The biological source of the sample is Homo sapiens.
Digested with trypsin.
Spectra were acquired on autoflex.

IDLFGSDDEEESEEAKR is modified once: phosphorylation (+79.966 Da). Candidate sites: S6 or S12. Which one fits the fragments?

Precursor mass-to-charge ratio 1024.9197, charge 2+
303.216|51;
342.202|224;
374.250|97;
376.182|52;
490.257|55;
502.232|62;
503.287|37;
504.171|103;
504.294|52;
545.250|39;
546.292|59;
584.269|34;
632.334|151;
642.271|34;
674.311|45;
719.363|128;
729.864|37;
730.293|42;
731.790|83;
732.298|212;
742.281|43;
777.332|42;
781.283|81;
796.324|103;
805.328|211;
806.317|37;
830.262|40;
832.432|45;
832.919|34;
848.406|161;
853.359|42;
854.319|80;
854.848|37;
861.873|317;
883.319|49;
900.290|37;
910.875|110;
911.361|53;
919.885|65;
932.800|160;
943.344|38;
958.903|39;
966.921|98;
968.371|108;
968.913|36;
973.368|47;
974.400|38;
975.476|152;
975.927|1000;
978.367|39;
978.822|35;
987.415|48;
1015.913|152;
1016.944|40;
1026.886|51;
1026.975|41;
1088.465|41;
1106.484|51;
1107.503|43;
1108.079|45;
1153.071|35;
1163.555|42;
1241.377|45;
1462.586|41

ion(s): y6+ at 719.363, y7+ at 848.406 and y9+ at 1106.484 | fits: S6 | does not fit: S12. IDLFGS(+79.97)DDEEESEEAKR, with S6 as the site.

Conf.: 0.99
Fragment annotation:
mz,ion
303.216,y2+
342.202,b3+
374.250,y3+
376.182,internal DLF
503.287,y4+
546.292,b5+
632.334,y5+
719.363,y6+
731.790,y13-H3PO4++
805.328,y14-H3PO4++
848.406,y7+
854.319,y14++
861.873,y15-H3PO4++
910.875,y15++
943.344,b8+
968.371,y16++
974.400,b9-H3PO4+
975.927,precursor-H3PO4++
1015.913,precursor-H2O++
1088.465,y9-H2O+
1106.484,y9+
1462.586,y13-H3PO4+